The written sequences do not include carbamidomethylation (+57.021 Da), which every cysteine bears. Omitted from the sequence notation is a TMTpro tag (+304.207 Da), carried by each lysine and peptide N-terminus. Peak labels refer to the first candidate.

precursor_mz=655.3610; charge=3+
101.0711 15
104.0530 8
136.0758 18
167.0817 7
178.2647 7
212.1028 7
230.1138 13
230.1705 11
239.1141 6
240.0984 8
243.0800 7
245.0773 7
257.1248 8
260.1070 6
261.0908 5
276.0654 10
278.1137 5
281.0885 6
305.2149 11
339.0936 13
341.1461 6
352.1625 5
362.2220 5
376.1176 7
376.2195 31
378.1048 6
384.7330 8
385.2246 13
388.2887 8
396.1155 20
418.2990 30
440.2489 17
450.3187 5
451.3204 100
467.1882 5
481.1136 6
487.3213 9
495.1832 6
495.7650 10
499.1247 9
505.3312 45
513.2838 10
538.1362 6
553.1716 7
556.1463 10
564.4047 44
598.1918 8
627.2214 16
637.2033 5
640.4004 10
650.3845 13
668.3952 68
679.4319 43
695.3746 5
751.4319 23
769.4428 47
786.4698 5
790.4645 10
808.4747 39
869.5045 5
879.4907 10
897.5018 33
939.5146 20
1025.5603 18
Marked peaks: 101.0711 is imm Q | 104.0530 is imm M | 136.0758 is imm Y | 212.1028 is int TQ-H2O | 230.1138 is int TQ | 243.0800 is int ME-H2O | 245.0773 is int ED | 257.1248 is int QQ | 260.1070 is int QM | 261.0908 is int ME | 305.2149 is whole tag | 376.1176 is int MED | 418.2990 is b1 | 451.3204 is y1 | 487.3213 is b2-H2O | 505.3312 is b2 | 564.4047 is y2 | 640.4004 is a3 | 650.3845 is b3-H2O | 668.3952 is b3 | 679.4319 is y3 | 751.4319 is b4-H2O | 769.4428 is b4 | 790.4645 is y4-H2O | 808.4747 is y4 | 869.5045 is a5 | 879.4907 is b5-H2O | 897.5018 is b5 | 939.5146 is y5 | 1025.5603 is b6
Possible peptides:
1. LSYTQQMEDLK (0.99)
Modified residues: only the fixed ones
Formula: C74[13C]14H144N16[15N]4O27S
Share of listed intensity explained: 69%
Cleavages seen: 10 of 10
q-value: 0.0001
Protein: Myosin-6 (Myh6, Q02566)
Location: 1308-1318

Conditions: Origin (species): Mus musculus. The protease here was trypsin. The instrument in this experiment was Orbitrap Fusion Lumos; ions were fragmented by HCD.